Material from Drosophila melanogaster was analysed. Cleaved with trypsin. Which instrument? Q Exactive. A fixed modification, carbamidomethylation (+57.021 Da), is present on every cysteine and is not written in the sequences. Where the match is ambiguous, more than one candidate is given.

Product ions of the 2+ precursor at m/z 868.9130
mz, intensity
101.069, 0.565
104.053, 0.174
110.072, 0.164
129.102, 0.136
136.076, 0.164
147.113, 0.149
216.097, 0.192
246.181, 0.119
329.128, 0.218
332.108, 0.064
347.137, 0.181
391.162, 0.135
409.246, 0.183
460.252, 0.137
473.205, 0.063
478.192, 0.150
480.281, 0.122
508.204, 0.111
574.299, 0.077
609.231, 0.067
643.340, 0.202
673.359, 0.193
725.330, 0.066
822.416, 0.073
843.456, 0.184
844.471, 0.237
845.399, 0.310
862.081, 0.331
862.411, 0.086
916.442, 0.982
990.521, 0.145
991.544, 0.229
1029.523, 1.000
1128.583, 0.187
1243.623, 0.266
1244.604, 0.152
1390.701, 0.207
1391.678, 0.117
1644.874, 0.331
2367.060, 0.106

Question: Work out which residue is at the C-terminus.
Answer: K (lysine).

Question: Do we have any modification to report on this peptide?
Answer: None to report.

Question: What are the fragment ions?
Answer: 147.113: y1 +K | 246.181: y2 +V | 409.246: y3 +Y | 480.281: y4 +A | 643.340: y5 +Y | 845.399: y7 +SD | 916.442: y8 +A | 1029.523: y9 +I | 1128.583: y10 +V | 1243.623: y11 +D | 1390.701: y12 +F | 347.137: b3 +MSQ | 609.231: b5 +FD | 129.102: y1-18 | 329.128: b3-18 | 216.097: int SQ | 391.162: int QFD | 478.192: int SQFD | 104.053: immonium M | 136.076: immonium Y

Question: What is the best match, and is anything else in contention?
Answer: {"MSQFDVIASDYAYVK": "very high, 99%"}

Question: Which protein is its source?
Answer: GH26702p (CG4669, Q961F4), residues 307 to 321 (shared; other genes: 1).

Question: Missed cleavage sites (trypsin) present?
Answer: None present.

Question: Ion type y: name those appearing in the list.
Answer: y1, y2, y3, y4, y5, y7, y8, y9, y10, y11 and y12.